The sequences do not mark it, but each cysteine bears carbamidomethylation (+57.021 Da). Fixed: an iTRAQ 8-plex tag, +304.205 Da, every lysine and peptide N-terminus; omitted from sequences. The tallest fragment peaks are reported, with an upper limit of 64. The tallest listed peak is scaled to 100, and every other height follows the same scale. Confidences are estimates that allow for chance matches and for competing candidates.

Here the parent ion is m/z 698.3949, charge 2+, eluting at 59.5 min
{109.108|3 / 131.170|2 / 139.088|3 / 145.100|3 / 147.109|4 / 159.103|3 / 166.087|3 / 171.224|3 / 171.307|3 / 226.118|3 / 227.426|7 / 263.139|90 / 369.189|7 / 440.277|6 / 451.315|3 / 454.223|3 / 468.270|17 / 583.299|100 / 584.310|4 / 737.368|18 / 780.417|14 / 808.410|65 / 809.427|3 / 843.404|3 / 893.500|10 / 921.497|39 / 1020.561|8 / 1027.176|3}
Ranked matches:
1. YDPGALVIPF (confidence 0.99)
Mods: only the fixed ones | Formula: C61[13C]7H102N13[15N]O17 | Theoretical neutral mass: 1394.7753 Da | Precursor mass error: -0.0 ppm | Matched intensity: 87% | Cleavages seen: 8 of 9 | Source protein: Obg-like ATPase 1 (OLA1, A0A452FWQ6) | Position in protein: 261-270 | Protein's organism: Capra hircus | Observed mass: 1394.775 Da | Order not fixed by the main ion series: P3-G4
Matched peaks:
  166.087 y1
  226.118 internal-PGA
  263.139 y2
  440.277 a1
  468.270 b1
  583.299 b2
  737.368 b4
  780.417 a5
  808.410 b5
  893.500 a6
  921.497 b6
  1020.561 b7

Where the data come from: The sample is from Capra hircus. Sample conditions: strain: Anhui white goat; material: ovary; itraq mix: prepubertal and pubertal ovaries. Digestion protease: trypsin. Acquired on Q Exactive HF.